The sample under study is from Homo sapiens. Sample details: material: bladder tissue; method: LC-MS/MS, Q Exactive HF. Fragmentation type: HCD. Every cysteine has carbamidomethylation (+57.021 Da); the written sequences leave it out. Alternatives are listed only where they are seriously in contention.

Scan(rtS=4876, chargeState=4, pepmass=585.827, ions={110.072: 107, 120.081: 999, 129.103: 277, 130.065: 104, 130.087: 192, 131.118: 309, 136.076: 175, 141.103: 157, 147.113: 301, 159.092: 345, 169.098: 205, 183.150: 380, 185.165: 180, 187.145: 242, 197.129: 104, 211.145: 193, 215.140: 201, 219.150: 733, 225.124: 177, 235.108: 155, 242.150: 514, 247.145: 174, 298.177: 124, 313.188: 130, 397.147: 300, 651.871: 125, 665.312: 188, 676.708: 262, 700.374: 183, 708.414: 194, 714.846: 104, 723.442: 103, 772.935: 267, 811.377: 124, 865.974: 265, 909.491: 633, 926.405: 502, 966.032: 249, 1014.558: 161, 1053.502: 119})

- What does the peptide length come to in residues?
  A total of 20 residues.

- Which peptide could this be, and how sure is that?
  IQAPLSWELVRPHIYGYAVK
Confidence: firm, 99%

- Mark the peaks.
  909.491 (y15^2+); 242.150 (b2); 183.150 (internal PL-CO); 159.092 (immonium W); 147.113 (y1); 129.103 (y1-H2O); 772.935 (y13^2+); 865.974 (y14^2+); 676.708 (y17^3+); 966.032 (y16^2+); 169.098 (internal AP); 708.414 (y12^2+); 211.145 (internal PL); 130.087 (y1-NH3); 700.374 (y6); 225.124 (b2-NH3); 136.076 (immonium Y); 1014.558 (y17^2+); 141.103 (internal AP-CO); 235.108 (internal YA); 313.188 (b3); 651.871 (y11^2+); 298.177 (internal PLS); 110.072 (immonium H)

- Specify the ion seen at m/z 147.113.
  Peak at m/z 147.113, assigned y1: the last residue (K), charge 1+.

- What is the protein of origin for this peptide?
  Thiol S-methyltransferase TMT1A (TMT1A, Q9H8H3), residues 225 to 244.

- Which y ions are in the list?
  y1, y6, y11, y12, y13, y14, y15, y16 and y17.